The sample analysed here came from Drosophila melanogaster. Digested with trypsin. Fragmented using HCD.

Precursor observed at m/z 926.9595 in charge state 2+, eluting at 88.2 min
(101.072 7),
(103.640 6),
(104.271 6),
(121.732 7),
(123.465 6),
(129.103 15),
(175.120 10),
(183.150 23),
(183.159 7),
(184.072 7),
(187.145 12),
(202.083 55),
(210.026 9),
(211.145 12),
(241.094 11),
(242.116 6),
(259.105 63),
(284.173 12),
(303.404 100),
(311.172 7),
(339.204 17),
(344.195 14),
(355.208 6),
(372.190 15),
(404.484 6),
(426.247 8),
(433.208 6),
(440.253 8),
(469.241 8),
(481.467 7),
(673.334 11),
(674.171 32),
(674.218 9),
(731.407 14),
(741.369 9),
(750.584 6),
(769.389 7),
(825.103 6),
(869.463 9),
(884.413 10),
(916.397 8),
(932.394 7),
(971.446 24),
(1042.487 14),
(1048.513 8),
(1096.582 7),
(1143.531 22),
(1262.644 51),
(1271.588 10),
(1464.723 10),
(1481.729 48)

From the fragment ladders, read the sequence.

Precursor at m/z 926.9595 and 2+, hence neutral mass 1851.904 Da.

Reading the y ions from the C-terminus, with water plus a proton (19.018) as the start:
y2 284.173: +265.155 = a gap (could be H + K, in either order)
y3 355.208: +71.035 = A
y4 426.247: +71.039 = A
y 769.389: +343.142 = residues left unassigned
y 884.413: +115.024 = D
y 971.446: +87.033 = S
y 1042.487: +71.041 = A
y 1143.531: +101.044 = T
y 1271.588: +128.057 = Q
y 1481.729: +210.141 = a gap (could be L/I + P, in either order)
The whole peptide (MH+) lies 371.18 above the last y ion, matching residues left unassigned

b-ion series, N-terminus onward, starting at 1.007 (a proton):
b2 202.083: +201.076 = a gap (could be N + S, in either order)
b3 259.105: +57.022 = G
b4 372.190: +113.085 = L/I
b5 469.241: +97.051 = P

From b 469.241, y 1271.588 and the neutral mass: 113.09 = L/I

Sequence with mass gaps: [201.076]GLPLQTASD[343.142]AA[265.155]. L = Leu or Ile.

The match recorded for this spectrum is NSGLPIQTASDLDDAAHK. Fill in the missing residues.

- NS: calculated 201.075, observed 201.076
- LDD: calculated 343.138, observed 343.142
- HK: calculated 265.154, observed 265.155
Calculated mass 1851.896 Da; observed 1851.904 Da.

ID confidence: 0.99
Peak identities:
ion	m/z
imm(Q)	101.072
y1-H2O	129.103
LP-CO internal	183.150
b2-H2O	184.072
b2	202.083
LP internal	211.145
b3-H2O	241.094
b3	259.105
y2	284.173
PIQ internal	339.204
a4	344.195
y3	355.208
b4	372.190
y4	426.247
PIQT internal	440.253
b5	469.241
y14(2+)	741.369
y7	769.389
y8	884.413
y9	971.446
y10	1042.487
y11	1143.531
y12	1271.588
y14	1481.729